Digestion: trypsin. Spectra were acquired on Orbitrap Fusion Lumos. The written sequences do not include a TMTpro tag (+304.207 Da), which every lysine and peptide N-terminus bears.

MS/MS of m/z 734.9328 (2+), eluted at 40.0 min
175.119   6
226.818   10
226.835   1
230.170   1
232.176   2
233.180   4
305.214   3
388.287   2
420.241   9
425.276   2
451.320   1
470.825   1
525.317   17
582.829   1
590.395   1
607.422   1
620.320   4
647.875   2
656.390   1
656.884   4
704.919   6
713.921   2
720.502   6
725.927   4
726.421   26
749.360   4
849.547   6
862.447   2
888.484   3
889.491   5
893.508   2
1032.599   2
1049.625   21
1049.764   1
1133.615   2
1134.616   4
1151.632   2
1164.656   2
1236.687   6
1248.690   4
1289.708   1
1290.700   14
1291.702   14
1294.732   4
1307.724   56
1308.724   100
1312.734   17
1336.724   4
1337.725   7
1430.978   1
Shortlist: {"DAEELKR": "very strong"}
Modified residues: only the fixed ones
Chemical formula: C51[13C]14H111N13[15N]4O20
Precursor error: -2.2 ppm
Backbone bonds with an ion: 5 of 6
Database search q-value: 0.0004
Protein: Isomerase (B9G79_10650, A0A1Z3NDG2)
Position in protein: 129-135
Measured neutral mass: 1467.851 Da
Residues whose order the peaks leave open: A2-E3
Explained peaks:
175.119   6 (y1)
226.818   10 (none)
226.835   1 (none)
230.170   1 (none)
232.176   2 (none)
233.180   4 (none)
305.214   3 (cleaved tag)
388.287   2 (none)
420.241   9 (b1)
425.276   2 (y4²⁺)
451.320   1 (none)
470.825   1 (none)
525.317   17 (y6²⁺)
582.829   1 (none)
590.395   1 (y2-NH3)
607.422   1 (y2)
620.320   4 (b3)
647.875   2 (b6²⁺)
656.390   1 (none)
656.884   4 (none)
704.919   6 (none)
713.921   2 (none)
720.502   6 (y3)
725.927   4 (precursor-H2O²⁺)
726.421   26 (precursor-NH3²⁺)
749.360   4 (b4)
849.547   6 (y4)
862.447   2 (b5)
888.484   3 (none)
889.491   5 (none)
893.508   2 (none)
1032.599   2 (y6-NH3)
1049.625   21 (y6)
1049.764   1 (none)
1133.615   2 (none)
1134.616   4 (none)
1151.632   2 (none)
1164.656   2 (none)
1236.687   6 (none)
1248.690   4 (none)
1289.708   1 (none)
1290.700   14 (none)
1291.702   14 (none)
1294.732   4 (none)
1307.724   56 (none)
1308.724   100 (none)
1312.734   17 (none)
1336.724   4 (none)
1337.725   7 (none)
1430.978   1 (none)